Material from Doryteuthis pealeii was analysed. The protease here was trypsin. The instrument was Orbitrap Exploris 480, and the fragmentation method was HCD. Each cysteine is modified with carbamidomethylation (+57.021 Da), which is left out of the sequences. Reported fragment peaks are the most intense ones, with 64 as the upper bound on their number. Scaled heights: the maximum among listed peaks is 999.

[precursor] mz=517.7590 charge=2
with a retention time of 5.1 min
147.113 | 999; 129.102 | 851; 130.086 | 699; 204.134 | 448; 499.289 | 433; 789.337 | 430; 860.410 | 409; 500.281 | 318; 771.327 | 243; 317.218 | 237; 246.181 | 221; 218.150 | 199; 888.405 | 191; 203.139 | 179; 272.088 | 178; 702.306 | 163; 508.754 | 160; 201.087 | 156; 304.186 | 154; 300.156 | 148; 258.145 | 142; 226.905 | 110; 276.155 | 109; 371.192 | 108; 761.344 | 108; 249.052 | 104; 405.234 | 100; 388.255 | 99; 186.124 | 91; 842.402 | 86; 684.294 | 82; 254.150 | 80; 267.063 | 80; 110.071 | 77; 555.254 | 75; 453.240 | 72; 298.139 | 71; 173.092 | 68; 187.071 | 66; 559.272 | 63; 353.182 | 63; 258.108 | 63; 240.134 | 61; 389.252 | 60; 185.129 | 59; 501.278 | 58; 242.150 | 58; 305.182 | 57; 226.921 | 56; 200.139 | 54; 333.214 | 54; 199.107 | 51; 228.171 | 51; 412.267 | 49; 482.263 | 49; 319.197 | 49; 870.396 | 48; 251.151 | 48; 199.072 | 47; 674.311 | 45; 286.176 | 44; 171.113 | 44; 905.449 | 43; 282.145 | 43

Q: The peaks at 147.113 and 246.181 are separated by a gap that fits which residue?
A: The difference is 99.068, which corresponds to valine (V), residue mass 99.068.

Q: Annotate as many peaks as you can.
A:
129.10  y(1)-H2O
130.09  y(1)-NH3
147.11  y(1)
199.07  b(2)-H2O
228.17  y(2)-H2O
246.18  y(2)
258.15  y(5)-H2O(2+)
333.21  y(3)
453.24  y(8)(2+)
508.75  precursor-H2O(2+)
555.25  b(5)-H2O
674.31  a(6)
684.29  b(6)-H2O
702.31  b(6)
761.34  a(7)
771.33  b(7)-H2O
789.34  b(7)
860.41  a(8)
870.40  b(8)-H2O
888.41  b(8)

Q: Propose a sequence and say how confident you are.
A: ESERAESVK
How sure: 99%

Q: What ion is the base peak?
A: For m/z 147.113, the assignment is y(1): the last residue (K), charge 1+.

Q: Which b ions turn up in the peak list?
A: b6, b7 and b8.

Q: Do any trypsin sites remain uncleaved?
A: missed=1; after R4.

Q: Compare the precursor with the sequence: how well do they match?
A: Calculated m/z 517.7593 implies an error of -0.5 ppm.